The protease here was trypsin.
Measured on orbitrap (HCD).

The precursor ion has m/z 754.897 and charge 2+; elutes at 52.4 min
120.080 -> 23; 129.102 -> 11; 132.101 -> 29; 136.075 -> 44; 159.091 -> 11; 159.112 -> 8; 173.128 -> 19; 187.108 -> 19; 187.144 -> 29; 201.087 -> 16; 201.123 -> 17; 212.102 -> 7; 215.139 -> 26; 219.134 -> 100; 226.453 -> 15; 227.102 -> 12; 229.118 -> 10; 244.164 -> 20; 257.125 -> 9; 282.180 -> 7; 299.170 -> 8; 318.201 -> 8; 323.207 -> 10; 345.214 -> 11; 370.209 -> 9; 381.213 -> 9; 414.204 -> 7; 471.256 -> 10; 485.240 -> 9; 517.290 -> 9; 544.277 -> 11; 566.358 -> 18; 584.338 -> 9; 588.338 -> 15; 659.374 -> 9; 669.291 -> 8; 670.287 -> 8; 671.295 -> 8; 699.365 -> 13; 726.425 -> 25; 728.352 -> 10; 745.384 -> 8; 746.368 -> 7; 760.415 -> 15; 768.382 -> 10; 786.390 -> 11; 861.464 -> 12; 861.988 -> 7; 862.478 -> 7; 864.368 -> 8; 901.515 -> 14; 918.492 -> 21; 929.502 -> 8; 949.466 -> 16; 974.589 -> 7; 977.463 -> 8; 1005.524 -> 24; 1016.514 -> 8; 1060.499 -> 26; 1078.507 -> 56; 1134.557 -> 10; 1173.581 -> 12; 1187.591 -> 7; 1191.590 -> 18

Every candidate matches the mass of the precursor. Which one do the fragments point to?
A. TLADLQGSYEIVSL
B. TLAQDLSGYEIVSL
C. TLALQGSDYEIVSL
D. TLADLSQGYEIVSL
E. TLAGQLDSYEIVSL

Answer: E

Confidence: very high, 99%
Peak labels:
132.101 → y1
136.075 → Imm-Y
159.112 → int(VS-CO)
187.108 → int(VS)
187.144 → a2
201.123 → y2-H2O
215.139 → b2
219.134 → y2
257.125 → int(AGQ)
299.170 → int(GQL)
318.201 → y3
370.209 → int(LAGQ)
471.256 → b5
584.338 → b6
699.365 → b7
768.382 → b8-H2O
786.390 → b8
949.466 → b9
1060.499 → b10-H2O
1078.507 → b10
1173.581 → b11-H2O
1191.590 → b11
Probably mixed in: LDLFNAALAEAESGTTAAATTPK/3 at m/z 755.05, with b2 229.118, y2 244.164, y3 345.214, y6 588.338, y7 659.374, b7 745.384, y8 760.415, y9 861.464, y10 918.492, b9 929.502, y11 1005.524, y12 1134.557